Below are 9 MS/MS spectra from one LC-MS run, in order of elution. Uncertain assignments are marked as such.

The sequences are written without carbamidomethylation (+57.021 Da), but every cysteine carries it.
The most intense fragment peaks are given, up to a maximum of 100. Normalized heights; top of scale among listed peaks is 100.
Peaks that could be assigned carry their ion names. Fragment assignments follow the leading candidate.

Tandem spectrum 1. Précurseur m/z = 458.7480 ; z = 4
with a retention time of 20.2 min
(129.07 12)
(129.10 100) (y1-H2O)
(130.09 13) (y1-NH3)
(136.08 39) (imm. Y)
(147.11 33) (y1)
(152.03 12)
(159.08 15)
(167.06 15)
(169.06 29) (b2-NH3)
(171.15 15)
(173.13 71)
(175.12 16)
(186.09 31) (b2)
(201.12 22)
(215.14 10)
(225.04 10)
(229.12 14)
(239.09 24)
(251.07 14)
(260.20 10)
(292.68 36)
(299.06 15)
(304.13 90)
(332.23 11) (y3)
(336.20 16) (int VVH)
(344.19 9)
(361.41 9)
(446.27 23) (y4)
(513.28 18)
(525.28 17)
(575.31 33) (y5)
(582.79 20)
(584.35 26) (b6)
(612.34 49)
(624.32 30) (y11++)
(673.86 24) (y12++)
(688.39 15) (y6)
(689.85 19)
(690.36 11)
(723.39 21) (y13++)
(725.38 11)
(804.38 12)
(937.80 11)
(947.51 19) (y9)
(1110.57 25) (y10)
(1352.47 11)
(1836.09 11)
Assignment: GQTVVVHYTGTLENGKK via the M+1 peak, probability 99%
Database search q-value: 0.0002

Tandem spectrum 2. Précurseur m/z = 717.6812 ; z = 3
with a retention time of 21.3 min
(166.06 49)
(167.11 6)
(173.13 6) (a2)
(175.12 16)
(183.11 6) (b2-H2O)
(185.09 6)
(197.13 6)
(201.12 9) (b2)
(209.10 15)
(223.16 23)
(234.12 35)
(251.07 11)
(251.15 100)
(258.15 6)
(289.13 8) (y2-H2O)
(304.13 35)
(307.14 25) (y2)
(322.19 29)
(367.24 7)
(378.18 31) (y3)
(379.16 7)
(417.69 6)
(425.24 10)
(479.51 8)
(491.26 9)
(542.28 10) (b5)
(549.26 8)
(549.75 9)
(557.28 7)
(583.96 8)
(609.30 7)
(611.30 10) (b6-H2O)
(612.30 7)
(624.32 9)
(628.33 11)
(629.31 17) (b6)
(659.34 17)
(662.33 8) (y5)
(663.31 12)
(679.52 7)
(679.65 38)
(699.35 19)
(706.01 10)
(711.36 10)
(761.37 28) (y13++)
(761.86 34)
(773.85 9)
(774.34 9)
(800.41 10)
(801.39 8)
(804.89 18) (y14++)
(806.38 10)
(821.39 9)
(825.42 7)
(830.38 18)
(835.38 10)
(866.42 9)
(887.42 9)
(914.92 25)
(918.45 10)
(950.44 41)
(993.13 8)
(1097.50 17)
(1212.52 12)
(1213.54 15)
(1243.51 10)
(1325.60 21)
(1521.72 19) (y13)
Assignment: VTHGFSGADLTEICQRACK via the M+1 peak, probability 55%; other, probability 45%

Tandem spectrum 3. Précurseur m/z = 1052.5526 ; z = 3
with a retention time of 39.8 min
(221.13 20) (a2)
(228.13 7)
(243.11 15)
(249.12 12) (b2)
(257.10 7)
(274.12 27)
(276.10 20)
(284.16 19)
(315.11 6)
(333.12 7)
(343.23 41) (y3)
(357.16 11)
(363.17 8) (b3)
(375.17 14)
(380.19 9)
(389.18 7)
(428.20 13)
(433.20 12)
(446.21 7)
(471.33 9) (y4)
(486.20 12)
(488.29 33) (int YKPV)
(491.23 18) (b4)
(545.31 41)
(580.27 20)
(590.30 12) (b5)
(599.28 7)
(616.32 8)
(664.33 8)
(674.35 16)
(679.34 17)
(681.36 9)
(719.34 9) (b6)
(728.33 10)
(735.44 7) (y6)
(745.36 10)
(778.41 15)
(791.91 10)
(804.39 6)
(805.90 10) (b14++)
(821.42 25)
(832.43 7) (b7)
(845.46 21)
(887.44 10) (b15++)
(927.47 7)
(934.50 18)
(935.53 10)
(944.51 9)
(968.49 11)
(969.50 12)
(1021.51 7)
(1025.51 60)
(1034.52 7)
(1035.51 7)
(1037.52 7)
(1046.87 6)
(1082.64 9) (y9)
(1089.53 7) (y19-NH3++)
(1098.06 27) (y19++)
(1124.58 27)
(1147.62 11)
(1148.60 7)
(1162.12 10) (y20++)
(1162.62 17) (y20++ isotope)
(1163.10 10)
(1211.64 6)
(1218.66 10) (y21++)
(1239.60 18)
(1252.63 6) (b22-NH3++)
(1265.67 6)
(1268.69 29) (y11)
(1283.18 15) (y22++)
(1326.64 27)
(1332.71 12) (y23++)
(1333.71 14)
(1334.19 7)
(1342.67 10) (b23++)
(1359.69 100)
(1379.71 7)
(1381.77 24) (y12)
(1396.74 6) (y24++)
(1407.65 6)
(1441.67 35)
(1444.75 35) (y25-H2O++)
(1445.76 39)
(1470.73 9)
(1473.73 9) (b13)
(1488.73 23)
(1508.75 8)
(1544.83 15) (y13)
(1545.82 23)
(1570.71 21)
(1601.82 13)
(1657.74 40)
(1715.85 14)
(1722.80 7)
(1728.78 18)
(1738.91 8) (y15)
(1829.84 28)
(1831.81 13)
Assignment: TFNQVEIKPEMVGHYLGEFSITYKPVK via the M+1 peak, probability 99%
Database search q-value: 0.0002

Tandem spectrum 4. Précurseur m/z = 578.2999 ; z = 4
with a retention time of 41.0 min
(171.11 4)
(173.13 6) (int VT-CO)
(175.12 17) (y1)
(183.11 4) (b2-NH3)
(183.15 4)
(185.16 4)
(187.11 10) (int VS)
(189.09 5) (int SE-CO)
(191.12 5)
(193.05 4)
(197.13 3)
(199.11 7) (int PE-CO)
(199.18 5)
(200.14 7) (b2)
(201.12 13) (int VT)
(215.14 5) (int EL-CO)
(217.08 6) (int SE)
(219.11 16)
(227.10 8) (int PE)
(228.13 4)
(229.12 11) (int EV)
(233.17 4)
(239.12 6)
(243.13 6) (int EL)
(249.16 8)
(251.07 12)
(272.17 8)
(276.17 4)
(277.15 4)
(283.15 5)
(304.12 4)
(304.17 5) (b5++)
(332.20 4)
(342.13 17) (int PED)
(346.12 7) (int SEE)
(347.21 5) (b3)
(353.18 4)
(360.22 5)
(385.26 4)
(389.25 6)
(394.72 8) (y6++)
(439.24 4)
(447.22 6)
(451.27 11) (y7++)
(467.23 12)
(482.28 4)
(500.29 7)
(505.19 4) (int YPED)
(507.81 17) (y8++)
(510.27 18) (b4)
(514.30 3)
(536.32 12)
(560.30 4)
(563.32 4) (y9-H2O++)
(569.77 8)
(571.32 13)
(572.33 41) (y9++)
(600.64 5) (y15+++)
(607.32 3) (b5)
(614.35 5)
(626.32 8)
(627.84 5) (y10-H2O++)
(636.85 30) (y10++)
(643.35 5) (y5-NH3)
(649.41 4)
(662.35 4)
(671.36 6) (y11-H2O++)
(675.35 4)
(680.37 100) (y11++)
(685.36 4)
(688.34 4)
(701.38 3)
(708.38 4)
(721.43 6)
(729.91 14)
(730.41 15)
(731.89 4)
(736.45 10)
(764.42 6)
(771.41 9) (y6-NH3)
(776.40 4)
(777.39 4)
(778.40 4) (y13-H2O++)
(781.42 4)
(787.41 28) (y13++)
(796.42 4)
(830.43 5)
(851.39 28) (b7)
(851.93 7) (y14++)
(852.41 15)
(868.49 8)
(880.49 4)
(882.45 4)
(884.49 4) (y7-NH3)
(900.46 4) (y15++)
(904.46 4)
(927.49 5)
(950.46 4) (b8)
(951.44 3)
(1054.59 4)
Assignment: AKFYPEDVSEELIQEVTRR via the M+1 peak, probability 99%
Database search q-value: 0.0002

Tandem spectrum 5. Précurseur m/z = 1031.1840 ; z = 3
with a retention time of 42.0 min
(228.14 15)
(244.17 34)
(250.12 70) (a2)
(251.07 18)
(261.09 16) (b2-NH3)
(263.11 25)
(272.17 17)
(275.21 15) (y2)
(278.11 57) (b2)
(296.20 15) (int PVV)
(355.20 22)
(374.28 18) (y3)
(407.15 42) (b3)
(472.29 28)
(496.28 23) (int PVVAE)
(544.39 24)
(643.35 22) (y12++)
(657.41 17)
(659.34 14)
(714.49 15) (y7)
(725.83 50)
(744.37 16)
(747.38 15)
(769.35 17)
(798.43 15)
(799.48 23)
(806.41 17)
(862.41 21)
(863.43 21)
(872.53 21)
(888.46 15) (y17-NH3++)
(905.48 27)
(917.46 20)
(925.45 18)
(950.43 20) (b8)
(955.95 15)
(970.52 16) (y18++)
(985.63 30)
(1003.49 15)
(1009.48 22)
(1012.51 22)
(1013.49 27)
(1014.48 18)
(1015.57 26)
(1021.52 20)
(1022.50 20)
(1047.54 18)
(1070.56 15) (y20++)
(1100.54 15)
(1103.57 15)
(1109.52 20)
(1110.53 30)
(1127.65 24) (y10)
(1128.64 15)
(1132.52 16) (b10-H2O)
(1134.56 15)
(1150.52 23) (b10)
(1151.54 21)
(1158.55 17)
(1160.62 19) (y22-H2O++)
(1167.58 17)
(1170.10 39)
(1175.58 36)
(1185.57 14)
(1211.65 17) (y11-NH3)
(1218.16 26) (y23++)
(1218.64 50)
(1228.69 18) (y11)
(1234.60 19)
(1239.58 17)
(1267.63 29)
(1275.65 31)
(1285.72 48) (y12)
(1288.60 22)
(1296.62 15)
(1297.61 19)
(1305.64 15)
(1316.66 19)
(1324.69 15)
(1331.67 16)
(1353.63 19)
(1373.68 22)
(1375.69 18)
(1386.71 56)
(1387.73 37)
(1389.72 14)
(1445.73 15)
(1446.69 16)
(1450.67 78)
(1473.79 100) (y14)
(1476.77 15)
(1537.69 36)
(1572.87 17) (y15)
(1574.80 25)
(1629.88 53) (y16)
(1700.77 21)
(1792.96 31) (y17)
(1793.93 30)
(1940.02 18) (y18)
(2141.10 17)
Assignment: NYEM(ox)TPVVAEFYGVSTGTSYYAVAVVKK via the M+2 peak, probability 98%
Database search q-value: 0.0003

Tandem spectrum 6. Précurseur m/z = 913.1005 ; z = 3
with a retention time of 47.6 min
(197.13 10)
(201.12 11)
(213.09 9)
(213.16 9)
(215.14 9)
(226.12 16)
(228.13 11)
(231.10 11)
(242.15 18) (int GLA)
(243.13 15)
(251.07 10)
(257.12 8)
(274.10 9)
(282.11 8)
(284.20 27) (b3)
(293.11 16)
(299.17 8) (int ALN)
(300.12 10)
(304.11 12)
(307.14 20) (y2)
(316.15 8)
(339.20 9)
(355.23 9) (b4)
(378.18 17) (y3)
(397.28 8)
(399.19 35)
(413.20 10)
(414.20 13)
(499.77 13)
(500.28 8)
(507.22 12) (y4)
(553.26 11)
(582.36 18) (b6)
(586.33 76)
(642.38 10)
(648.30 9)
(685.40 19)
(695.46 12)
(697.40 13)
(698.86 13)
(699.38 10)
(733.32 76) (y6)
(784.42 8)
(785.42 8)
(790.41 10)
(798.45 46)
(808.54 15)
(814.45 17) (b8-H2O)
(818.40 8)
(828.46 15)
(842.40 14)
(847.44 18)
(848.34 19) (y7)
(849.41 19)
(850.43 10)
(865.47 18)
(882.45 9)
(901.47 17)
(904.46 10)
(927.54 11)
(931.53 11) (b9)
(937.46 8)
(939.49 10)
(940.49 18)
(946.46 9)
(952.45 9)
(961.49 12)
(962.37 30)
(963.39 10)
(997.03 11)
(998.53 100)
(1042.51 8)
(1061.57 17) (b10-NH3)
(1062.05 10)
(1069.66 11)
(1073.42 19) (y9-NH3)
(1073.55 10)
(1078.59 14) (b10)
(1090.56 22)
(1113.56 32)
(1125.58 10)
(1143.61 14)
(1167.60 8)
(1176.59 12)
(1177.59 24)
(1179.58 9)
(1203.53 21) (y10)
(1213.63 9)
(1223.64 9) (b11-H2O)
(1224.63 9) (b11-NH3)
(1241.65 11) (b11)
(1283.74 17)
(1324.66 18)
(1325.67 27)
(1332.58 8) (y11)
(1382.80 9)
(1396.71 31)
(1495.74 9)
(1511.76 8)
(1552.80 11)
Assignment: LGLALNYSVFYYEIQNDPEEACK via the M+1 peak, probability 99%
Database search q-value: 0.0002

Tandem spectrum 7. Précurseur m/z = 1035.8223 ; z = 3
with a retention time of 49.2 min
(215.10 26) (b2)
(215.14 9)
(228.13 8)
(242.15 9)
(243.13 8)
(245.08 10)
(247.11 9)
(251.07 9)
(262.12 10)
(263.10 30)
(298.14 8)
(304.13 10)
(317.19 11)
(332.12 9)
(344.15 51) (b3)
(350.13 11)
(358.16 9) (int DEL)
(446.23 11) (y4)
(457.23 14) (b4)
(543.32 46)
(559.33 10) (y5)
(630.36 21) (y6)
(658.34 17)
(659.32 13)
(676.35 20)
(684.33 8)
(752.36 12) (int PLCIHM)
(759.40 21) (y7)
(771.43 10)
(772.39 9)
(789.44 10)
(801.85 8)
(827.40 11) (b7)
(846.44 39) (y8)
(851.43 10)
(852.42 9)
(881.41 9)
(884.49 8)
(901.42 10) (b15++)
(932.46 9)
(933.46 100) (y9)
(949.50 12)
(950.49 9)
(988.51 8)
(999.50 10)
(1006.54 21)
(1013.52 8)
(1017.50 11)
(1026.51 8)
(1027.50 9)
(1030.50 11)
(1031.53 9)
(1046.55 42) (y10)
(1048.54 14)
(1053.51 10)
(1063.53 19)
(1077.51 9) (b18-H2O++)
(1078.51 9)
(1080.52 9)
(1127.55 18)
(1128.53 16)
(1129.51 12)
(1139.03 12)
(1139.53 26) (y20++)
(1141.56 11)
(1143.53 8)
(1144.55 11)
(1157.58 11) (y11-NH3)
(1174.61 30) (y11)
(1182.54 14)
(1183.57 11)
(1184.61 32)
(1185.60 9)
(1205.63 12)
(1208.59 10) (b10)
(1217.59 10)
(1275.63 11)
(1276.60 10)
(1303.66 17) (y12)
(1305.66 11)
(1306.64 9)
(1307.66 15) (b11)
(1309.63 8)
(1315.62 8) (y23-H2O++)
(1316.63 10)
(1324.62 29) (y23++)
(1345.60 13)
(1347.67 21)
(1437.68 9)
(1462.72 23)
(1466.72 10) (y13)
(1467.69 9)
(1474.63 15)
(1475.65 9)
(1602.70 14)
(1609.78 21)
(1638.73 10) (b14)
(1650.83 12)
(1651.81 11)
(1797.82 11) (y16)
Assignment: VDELPLCIHMVSDEYEQLSSEALEAAR via the M+1 peak, probability 99%
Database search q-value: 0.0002

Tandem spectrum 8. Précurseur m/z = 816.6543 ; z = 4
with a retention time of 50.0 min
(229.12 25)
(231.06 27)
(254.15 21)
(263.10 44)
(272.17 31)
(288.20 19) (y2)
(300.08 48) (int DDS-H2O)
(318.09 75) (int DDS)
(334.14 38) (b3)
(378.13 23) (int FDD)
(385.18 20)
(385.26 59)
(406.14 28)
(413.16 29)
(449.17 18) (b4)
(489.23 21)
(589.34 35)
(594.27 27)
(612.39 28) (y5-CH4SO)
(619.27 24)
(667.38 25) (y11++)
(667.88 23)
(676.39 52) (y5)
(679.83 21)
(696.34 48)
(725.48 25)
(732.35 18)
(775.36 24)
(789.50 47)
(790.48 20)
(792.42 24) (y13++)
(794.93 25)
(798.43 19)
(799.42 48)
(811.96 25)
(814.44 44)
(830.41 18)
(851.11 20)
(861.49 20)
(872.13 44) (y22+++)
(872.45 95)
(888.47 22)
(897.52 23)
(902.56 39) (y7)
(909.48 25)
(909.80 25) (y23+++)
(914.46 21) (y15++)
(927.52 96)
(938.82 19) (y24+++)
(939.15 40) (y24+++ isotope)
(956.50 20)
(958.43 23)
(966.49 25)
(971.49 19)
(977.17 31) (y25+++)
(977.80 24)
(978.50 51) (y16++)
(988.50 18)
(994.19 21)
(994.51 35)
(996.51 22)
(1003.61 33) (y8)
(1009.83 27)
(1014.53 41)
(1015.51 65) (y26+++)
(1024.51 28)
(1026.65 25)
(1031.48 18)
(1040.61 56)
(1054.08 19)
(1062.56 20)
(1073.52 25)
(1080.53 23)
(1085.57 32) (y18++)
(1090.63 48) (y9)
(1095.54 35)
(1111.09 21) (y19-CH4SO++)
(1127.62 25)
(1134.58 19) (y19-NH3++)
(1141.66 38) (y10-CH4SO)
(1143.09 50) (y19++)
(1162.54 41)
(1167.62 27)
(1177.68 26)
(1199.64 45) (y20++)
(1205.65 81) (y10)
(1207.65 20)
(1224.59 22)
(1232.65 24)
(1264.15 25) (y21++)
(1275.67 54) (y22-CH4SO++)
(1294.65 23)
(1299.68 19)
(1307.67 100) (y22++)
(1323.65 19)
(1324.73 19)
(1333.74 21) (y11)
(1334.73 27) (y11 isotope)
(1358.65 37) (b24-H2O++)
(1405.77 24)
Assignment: AFDDSISELDTLKEDSYKDSTLIM(ox)QLLR via the M+1 peak, probability 99%
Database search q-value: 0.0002

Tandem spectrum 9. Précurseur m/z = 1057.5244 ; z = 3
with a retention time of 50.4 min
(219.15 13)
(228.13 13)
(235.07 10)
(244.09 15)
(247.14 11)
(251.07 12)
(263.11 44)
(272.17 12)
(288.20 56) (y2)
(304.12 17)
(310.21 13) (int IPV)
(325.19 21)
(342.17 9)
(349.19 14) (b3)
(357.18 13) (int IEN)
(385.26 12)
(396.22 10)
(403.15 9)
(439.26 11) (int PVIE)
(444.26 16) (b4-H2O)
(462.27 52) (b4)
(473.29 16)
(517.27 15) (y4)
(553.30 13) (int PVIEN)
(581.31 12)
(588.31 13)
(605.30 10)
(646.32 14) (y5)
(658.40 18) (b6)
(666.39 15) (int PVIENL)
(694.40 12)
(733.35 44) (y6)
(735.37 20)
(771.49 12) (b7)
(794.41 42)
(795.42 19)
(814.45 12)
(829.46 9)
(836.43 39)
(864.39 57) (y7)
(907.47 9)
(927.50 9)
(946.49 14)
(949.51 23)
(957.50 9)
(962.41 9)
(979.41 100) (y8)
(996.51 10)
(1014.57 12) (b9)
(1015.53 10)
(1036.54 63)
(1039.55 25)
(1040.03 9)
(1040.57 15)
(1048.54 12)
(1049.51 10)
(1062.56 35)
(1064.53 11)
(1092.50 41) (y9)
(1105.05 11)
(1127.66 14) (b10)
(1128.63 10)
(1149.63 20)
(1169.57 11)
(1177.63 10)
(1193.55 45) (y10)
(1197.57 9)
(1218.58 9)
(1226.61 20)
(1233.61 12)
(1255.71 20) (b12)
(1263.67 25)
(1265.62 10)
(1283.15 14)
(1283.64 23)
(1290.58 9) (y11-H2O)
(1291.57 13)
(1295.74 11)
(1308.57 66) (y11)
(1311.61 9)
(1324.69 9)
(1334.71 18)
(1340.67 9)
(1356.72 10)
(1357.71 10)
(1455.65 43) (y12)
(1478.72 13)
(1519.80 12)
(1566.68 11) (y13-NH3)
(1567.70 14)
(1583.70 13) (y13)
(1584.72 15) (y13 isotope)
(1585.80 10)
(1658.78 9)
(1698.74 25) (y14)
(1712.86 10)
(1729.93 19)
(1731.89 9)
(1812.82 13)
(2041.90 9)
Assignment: GYKIPVIENLGATLDQFDTIDMSENDIR via the M+3 peak, probability 98%
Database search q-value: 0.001

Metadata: This sample is of Pocillopora acuta origin. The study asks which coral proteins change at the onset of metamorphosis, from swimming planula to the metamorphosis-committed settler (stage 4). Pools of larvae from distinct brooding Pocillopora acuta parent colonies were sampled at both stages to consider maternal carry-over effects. The sample: material: whole larvae (pool of 10); time: planula larva. Proteins were digested with trypsin. Spectra from Q Exactive HF, fragmentation method HCD.